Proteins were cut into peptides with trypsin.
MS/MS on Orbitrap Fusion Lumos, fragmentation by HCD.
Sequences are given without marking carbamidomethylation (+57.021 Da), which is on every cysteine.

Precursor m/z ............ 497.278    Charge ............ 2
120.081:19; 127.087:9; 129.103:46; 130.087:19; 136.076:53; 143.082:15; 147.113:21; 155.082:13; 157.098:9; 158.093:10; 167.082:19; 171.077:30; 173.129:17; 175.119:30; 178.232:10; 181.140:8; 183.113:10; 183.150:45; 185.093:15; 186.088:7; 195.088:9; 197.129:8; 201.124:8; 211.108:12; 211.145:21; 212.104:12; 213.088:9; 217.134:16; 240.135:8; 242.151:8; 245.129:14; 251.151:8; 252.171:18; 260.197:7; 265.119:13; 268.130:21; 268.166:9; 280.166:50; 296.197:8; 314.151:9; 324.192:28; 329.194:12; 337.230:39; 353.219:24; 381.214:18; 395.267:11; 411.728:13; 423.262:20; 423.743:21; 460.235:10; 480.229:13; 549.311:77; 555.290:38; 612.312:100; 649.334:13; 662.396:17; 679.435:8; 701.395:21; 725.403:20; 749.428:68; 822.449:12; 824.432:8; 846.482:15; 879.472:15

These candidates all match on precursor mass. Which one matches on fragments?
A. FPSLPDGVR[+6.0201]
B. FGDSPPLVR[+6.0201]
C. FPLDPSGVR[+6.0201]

A fits best. Tally of matched b and y ions: 8 for A, 3 for B and 6 for C.

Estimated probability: 99%
What each peak is: 120.081 immonium F, 181.140 y1, 217.134 a2, 245.129 b2, 314.151 b3-H2O, 337.230 y3, 423.743 y8^2+, 549.311 y5, 662.396 y6, 749.428 y7, 846.482 y8